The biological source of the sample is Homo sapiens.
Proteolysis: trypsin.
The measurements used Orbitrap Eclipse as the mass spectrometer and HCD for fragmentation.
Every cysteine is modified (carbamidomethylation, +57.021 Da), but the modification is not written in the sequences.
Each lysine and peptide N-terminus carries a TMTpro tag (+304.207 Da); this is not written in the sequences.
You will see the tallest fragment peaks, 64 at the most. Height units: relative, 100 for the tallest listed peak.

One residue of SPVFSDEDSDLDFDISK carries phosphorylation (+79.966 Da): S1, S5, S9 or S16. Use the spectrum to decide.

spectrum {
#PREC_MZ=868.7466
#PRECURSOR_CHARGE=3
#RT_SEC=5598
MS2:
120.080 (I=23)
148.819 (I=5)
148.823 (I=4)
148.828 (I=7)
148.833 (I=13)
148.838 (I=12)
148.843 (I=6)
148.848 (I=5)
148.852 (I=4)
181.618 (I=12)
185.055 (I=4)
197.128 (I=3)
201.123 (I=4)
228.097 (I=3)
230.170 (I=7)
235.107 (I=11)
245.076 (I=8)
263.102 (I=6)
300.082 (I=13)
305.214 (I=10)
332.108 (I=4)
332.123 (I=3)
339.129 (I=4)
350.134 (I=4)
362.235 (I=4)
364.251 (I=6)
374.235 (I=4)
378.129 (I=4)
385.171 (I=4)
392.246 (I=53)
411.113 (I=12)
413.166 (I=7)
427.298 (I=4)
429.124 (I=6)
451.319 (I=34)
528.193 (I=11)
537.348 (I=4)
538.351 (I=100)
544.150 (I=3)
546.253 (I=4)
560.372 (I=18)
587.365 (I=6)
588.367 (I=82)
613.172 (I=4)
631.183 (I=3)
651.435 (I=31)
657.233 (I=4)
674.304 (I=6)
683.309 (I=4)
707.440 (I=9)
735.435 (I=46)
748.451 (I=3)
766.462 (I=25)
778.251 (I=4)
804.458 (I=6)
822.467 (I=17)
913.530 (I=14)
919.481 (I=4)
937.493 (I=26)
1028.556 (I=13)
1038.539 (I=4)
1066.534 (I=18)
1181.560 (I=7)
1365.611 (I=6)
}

Judged by b5 at 822.467, b6 at 937.493 and b7 at 1066.534, the fit is to S9 and not to S5. y2 at 538.351, y3 at 651.435 and y4 at 766.462: consistent with S9, not with S16. Putting the modification on S9 matches b1 at 392.246, b3 at 588.367 and b4 at 735.435; putting it on S1 does not. The site is S9, that is, SPVFSDEDS[Phospho]DLDFDISK.

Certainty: 0.99
Fragment matches:
120.080,F immonium
197.128,int. PV
201.123,int. IS
235.107,int. FS
245.076,int. DE
263.102,int. DF
305.214,tag ion
332.108,int. SDE
332.123,int. FSD-H2O
350.134,int. FSD
364.251,a1
378.129,int. DFD
392.246,b1
451.319,y1
538.351,y2
546.253,int. PVFSD
560.372,a3
588.367,b3
651.435,y3
707.440,a4
735.435,b4
748.451,y4-H2O
766.462,y4
804.458,b5-H2O
822.467,b5
913.530,y5
919.481,b6-H2O
937.493,b6
1028.556,y6
1038.539,a7
1066.534,b7
1181.560,b8
1365.611,b10-H3PO4